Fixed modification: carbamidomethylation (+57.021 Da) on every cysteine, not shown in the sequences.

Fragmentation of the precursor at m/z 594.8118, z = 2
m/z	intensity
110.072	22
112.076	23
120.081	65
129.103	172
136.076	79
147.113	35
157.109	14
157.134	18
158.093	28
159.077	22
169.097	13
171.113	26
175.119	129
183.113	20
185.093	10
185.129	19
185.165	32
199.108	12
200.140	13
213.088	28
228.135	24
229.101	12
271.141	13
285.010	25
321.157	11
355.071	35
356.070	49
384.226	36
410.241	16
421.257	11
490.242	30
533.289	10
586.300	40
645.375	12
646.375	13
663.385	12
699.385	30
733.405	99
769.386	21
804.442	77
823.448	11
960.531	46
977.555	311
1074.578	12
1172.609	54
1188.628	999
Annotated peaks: 175.12 = y1 +R | 699.39 = y5 | 490.24 = b4 | 157.11 = y1-H2O | 158.09 = y1-NH3 | 321.16 = y2-NH3 | 586.30 = p-NH3^2+ | 120.08 = imm F | 136.08 = imm Y
Proposed peptide: RFADFTIYR
Match confidence: 0.90
PTMs: none; Calculated mass: 1187.6087 Da; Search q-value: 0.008; Organism: Mus musculus; Neutral mass: 1187.609 Da; Residues whose order the peaks leave open: R1-D4, F5-Y8

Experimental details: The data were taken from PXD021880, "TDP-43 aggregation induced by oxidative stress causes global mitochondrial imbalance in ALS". Organism: Mus musculus. Protease used: trypsin. Run on Q Exactive HF. Fragments with a clear isotope pattern were recalculated as singly charged ions.